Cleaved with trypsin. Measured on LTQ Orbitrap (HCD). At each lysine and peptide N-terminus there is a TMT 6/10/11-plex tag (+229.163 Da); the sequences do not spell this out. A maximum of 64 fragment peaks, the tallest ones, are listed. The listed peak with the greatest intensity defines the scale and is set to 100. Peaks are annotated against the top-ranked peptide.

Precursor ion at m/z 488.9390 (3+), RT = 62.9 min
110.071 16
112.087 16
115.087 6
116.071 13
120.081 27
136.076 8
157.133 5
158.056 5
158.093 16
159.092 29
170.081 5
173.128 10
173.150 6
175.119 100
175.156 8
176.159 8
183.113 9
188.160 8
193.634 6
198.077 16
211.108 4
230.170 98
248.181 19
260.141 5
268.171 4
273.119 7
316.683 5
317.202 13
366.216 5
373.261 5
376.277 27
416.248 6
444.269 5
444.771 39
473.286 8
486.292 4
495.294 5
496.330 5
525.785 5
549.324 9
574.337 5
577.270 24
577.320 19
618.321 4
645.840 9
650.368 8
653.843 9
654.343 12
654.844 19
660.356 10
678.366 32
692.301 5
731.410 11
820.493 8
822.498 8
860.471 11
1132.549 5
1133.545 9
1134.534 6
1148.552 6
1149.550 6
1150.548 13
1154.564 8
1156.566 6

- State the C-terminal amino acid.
  R (arginine).

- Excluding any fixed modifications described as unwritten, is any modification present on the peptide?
  No, there is none to report.

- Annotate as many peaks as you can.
  y1+ +R = 175.12, y4+ +TWD = 577.27, y5+ +D = 692.30, b1+ +W = 416.25, b3++ +KD = 444.77, b4++ +T = 495.29, b6++ +WD = 645.84, y1-NH3+ = 158.09, y2-NH3+ = 273.12, b4-H2O++ = 486.29, KDT internal = 574.34, Imm-R-NH3 = 112.09, Imm-W = 159.09, whole tag = 230.17

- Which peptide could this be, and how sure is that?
  WKDTWDR
Estimated confidence: 99%

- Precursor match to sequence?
  The error is +1.7 ppm relative to the theoretical m/z of 488.9382.

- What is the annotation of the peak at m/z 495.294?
  m/z 495.294: b4++, the first 4 residues (WKDT), charge 2+.